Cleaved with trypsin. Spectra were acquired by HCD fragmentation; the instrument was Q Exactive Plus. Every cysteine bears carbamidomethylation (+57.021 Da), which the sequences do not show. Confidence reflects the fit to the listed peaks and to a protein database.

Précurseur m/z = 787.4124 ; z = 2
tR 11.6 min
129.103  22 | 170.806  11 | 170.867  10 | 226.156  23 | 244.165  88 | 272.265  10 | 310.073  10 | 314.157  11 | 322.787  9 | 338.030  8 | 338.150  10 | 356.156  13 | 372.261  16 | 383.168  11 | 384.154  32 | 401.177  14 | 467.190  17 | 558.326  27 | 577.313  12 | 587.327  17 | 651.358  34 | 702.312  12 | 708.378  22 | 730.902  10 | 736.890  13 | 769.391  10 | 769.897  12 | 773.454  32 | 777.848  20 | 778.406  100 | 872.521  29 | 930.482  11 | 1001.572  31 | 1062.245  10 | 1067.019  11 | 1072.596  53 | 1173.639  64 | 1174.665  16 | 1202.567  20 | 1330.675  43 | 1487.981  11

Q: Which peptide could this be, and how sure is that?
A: TGNGATAEVSKGEKPK [0.99]

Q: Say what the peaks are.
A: y2 = 244.17 | y3 = 372.26 | y5 = 558.33 | y7 = 773.45 | y8 = 872.52 | y9 = 1001.57 | y10 = 1072.60 | y11 = 1173.64 | y11^2+ = 587.33 | y13^2+ = 651.36 | y14^2+ = 708.38 | y15^2+ = 736.89 | b5 = 401.18 | b8 = 702.31 | b13 = 1202.57 | b14 = 1330.68 | y1-18 = 129.10 | y2-18 = 226.16 | b5-18 = 383.17 | b5-17 = 384.15 | p-18^2+ = 778.41

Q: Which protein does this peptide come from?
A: Protein translocase subunit SecA (Mp_5g09750, A0AAF6BGP6), residues 1030 to 1045.

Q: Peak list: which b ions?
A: b5, b8, b13 and b14.

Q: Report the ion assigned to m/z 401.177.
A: m/z 401.177 is identified as b5, representing the first 5 residues (TGNGA), charge 1+.